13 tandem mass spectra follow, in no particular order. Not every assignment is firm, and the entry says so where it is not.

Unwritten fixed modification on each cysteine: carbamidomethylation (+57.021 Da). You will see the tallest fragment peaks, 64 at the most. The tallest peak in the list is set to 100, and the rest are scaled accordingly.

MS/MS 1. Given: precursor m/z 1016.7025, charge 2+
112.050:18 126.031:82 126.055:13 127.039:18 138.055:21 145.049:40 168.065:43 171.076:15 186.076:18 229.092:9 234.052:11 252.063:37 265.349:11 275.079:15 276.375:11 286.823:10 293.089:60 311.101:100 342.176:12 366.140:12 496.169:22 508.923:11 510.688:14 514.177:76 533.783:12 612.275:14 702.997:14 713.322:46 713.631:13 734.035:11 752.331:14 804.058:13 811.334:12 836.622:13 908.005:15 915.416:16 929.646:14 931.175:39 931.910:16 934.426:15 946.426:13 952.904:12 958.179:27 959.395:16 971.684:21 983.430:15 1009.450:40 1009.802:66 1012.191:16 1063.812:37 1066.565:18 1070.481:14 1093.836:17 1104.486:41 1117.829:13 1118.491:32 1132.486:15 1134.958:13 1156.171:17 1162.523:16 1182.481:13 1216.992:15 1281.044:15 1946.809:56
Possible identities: no peptide assigned
Precursor neutral mass: 2031.390 Da

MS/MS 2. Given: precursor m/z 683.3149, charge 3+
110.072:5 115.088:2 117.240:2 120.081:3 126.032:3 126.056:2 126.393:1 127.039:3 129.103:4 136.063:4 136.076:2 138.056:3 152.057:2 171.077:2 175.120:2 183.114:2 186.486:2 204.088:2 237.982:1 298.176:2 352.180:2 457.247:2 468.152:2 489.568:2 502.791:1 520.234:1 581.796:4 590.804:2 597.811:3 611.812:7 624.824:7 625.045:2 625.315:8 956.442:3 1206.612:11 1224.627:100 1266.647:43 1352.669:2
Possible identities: no peptide assigned
Precursor neutral mass: 2046.923 Da

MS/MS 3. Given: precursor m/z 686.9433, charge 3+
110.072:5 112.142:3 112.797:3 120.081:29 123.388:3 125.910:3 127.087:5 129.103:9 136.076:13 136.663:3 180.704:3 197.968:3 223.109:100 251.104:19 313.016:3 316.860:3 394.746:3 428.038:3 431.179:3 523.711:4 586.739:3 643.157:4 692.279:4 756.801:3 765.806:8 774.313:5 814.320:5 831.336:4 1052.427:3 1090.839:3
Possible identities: no reliable match
Precursor neutral mass: 2057.808 Da

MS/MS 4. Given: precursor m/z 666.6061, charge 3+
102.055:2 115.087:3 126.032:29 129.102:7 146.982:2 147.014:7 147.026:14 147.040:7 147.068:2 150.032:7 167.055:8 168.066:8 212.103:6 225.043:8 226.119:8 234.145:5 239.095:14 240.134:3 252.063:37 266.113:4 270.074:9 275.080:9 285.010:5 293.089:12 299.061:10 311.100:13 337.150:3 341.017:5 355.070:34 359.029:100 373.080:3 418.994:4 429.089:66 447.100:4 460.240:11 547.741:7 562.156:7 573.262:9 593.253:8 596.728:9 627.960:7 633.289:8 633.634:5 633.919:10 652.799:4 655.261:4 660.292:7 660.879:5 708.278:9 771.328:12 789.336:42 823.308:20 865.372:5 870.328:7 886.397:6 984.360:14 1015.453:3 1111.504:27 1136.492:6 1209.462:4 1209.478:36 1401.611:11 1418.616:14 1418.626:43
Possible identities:
- KDNSQSEPQNNES[Phospho]PSEK - 90%
Theoretical neutral mass: 1996.8011 Da
Matched intensity: 24%
Precursor neutral mass: 1996.796 Da
Fragment assignments: 789.336 b(7), 1209.478 y(10), 1111.504 y(10)-H3PO4, 984.360 y(8), 771.328 b(7)-H2O, 460.240 y(4), 573.262 b(5), 596.728 y(10)-NH3²⁺, 226.119 b(2)-H2O, 129.102 y(1)-H2O, 870.328 y(7), 660.292 b(6), 886.397 b(8), 102.055 E immonium

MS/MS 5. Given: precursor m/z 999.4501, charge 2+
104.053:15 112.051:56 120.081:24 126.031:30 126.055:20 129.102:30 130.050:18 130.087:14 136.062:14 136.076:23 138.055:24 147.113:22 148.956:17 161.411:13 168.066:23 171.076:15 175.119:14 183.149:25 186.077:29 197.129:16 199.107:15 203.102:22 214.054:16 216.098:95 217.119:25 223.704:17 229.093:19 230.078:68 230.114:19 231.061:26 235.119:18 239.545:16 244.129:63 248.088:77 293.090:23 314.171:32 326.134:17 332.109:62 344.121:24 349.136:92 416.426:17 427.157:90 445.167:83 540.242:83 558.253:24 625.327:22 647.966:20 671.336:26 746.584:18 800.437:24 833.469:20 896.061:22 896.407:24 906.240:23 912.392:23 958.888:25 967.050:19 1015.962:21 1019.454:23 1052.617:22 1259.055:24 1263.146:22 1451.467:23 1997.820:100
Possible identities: no peptide assigned
Precursor neutral mass: 1996.886 Da

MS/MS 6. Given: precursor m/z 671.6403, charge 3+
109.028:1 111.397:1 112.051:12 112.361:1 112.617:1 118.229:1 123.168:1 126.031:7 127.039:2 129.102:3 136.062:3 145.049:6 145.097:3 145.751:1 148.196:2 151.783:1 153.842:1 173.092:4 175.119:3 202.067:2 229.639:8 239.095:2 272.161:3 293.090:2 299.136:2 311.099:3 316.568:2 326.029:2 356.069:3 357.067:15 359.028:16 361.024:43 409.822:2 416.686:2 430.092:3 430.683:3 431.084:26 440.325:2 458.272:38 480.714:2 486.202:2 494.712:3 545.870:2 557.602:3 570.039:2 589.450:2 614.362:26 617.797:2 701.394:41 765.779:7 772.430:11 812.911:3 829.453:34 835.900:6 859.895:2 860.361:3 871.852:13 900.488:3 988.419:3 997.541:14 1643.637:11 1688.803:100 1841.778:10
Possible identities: unassigned
Precursor neutral mass: 2011.899 Da

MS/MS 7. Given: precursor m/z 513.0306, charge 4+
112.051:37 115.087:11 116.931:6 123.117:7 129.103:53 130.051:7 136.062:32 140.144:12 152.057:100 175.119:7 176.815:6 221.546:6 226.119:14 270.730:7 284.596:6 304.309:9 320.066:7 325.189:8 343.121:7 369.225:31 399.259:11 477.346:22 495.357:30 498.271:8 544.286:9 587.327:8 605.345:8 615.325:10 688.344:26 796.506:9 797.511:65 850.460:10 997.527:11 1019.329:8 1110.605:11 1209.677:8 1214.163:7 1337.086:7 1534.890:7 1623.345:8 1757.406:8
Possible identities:
- RASQTAPQVLFSHKEPPR - 99%
Theoretical neutral mass: 2048.0916 Da
Matched intensity: 18%
Precursor neutral mass: 2048.093 Da
Fragment assignments: 369.225 y(3), 997.527 y(8), 1110.605 y(9), 850.460 y(7), 615.325 b(6), 544.286 b(5), 1209.677 y(10), 498.271 y(4), 587.327 a(6), 605.345 y(10)²⁺, 175.119 y(1)

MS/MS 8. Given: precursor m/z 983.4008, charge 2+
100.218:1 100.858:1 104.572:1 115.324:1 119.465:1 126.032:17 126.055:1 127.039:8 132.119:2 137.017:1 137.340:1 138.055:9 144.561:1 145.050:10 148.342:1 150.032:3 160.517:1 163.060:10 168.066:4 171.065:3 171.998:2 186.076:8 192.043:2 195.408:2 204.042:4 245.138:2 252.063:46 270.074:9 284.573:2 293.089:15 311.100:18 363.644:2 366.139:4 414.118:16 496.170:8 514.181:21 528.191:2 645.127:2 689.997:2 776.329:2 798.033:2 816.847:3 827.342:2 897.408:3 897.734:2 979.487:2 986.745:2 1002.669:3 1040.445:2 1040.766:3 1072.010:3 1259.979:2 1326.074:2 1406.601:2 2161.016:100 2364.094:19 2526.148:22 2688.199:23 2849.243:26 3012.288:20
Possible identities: no reliable match
Precursor neutral mass: 1964.787 Da

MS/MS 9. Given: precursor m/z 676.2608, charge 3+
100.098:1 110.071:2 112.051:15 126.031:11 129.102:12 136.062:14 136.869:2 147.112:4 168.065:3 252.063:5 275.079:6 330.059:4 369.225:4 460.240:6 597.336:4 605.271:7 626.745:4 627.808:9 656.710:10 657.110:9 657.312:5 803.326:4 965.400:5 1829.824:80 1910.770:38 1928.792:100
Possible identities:
- KVS[Phospho]EAS[Phospho]YHTSDSDSPEK - 15%
- KVSEAS[Phospho]Y[Phospho]HTSDSDSPEK - 10%
- KVS[Phospho]EASY[Phospho]HTSDSDSPEK - 5%
- other - 70%
The site of the modification is ambiguous.
Precursor neutral mass: 2025.761 Da
Fragment assignments, taking the likeliest candidate: 129.102 y(1)-H2O, 460.240 y(4), 965.400 y(9), 147.112 y(1), 110.071 H immonium

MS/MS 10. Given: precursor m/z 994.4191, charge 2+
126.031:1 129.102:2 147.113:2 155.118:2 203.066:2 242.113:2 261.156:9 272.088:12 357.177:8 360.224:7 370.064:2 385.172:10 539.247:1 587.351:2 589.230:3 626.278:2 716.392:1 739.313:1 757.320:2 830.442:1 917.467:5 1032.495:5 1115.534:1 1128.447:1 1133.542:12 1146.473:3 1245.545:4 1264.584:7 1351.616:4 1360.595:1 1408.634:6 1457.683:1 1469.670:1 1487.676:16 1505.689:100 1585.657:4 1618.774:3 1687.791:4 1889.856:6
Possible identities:
- SDS[Phospho]LPGSMTDSNENIVNK - 98%
Theoretical neutral mass: 1986.8242 Da
Matched intensity: 90%
Precursor neutral mass: 1986.824 Da
Fragment assignments: 1505.689 y(14), 1487.676 y(14)-H2O, 1133.542 y(10), 272.088 b(3)-H3PO4, 385.172 b(4)-H3PO4, 261.156 y(2), 357.177 int(ENI), 1264.584 y(11), 360.224 y(3), 1408.634 y(13), 1032.495 y(9), 917.467 y(8), 1351.616 y(12), 1687.791 y(16)-H3PO4, 1618.774 y(15), 589.230 int(PGSMTD), 587.351 y(5), 757.320 b(8)-H3PO4, 370.064 b(3), 147.113 y(1), 626.278 b(7)-H3PO4, 203.066 b(2), 129.102 y(1)-H2O, 242.113 int(PGS), 1115.534 y(10)-H2O, 716.392 y(6), 830.442 y(7), 539.247 b(6)-H3PO4

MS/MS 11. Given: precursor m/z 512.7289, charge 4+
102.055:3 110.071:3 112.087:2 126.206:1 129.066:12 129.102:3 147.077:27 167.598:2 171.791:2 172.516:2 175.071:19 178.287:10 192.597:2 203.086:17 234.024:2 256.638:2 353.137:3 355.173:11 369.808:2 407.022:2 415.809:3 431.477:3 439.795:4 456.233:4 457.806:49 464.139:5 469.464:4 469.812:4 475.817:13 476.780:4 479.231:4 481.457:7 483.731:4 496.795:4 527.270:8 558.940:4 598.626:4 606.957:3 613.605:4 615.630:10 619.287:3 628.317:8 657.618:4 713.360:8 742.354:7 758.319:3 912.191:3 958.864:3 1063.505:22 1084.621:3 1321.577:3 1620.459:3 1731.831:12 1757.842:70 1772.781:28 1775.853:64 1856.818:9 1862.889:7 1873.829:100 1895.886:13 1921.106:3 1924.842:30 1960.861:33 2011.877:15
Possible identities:
- SSTTRPSTS[Phospho]PSHNTASHGR - 65%
- SSTTRPS[Phospho]TSPSHNTASHGR - 20%
- SSTTRPST[Phospho]SPSHNTASHGR - 10%
The site of the modification is ambiguous.
Precursor neutral mass: 2046.886 Da
Fragment assignments, taking the likeliest candidate: 1873.829 y(17), 1775.853 y(17)-H3PO4, 1960.861 y(18), 1772.781 y(16), 147.077 a(2), 1063.505 y(10), 175.071 b(2), 355.173 y(10)³⁺, 1856.818 y(17)-NH3, 628.317 y(6), 527.270 y(5), 1862.889 y(18)-H3PO4, 742.354 y(7), 456.233 y(4), 483.731 y(9)²⁺, 758.319 y(14)²⁺, 110.071 H immonium, 112.087 R-NH3 immonium

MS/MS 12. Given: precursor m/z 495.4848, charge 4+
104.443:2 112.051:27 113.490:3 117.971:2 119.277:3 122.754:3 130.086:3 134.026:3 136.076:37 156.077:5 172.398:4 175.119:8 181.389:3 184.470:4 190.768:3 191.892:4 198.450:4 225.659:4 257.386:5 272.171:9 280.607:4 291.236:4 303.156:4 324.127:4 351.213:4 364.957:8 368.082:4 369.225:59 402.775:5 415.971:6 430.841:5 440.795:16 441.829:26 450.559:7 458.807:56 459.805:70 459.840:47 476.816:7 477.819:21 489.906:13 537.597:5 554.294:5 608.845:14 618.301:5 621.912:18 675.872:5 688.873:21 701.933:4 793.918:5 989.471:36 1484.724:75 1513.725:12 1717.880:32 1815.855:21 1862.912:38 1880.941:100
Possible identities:
- YGSHDSLPRKEPY[Phospho]PPR - 70%
- YGSHDS[Phospho]LPRKEPYPPR - 10%
- YGS[Phospho]HDSLPRKEPYPPR - 5%
The site of the modification is ambiguous.
Precursor neutral mass: 1977.910 Da
Fragment assignments, taking the likeliest candidate: 369.225 y(3), 136.076 Y immonium, 1815.855 y(15), 272.171 y(2), 175.119 y(1), 324.127 b(6)²⁺, 351.213 y(3)-H2O, 280.607 b(5)²⁺

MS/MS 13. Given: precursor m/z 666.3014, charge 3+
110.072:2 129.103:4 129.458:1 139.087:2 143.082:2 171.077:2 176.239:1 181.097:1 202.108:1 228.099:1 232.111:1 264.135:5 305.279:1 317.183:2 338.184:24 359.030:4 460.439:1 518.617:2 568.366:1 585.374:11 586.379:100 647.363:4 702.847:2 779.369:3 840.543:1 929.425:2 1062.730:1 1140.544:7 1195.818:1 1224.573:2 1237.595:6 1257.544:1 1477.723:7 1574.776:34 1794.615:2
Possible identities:
- SAS[Phospho]PPPRPAQPTNYDYR - 60%
- S[Phospho]ASPPPRPAQPTNYDYR - 30%
The site of the modification is ambiguous.
Precursor neutral mass: 1995.882 Da
Fragment assignments, taking the likeliest candidate: 1574.776 y(13), 338.184 y(2), 1477.723 y(12), 647.363 int(PPRPAQ), 779.369 y(13)-NH3²⁺, 1224.573 y(10), 228.099 b(3)-H3PO4

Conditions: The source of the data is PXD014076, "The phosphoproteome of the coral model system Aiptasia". Sample origin: Exaiptasia diaphana. The sample was digested using trypsin. Fragments with a clear isotope pattern were recalculated as singly charged ions.